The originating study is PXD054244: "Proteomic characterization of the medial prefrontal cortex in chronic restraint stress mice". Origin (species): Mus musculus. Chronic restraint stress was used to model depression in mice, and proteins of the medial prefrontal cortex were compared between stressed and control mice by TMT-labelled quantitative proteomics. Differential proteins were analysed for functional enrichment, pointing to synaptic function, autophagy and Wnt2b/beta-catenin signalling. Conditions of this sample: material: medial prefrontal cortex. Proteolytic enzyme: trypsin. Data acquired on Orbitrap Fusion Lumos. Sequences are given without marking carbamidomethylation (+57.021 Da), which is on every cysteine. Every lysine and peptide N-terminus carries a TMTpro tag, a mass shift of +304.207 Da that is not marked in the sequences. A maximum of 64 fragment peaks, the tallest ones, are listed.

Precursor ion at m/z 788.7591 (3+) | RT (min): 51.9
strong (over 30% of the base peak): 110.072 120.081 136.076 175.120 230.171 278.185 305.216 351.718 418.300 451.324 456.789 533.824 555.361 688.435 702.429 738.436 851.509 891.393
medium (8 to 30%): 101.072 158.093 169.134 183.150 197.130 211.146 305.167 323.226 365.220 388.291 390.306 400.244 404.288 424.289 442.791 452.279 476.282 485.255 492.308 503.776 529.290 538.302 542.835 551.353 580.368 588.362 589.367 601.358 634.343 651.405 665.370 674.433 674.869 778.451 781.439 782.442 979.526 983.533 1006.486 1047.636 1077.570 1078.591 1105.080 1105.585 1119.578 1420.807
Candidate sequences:
#1 GNLVYHSAVLGISDLMSQR (0.90)
Calculated mass: 2363.2592 Da
Matched intensity: 26%
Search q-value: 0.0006
Stretches of unproven order: G1-N2, H6-S7, A8-V9, L10-D14, L15-Q18
Fragment annotation:
101.072  imm(Q)
110.072  imm(H)
136.076  imm(Y)
158.093  y1-NH3
175.120  y1
305.216  cleaved tag
476.282  b2
529.290  b7-H2O^2
538.302  b7^2
589.367  b3
634.343  y5
688.435  b4
851.509  b5
979.526  b16-NH3^2
1119.578  y10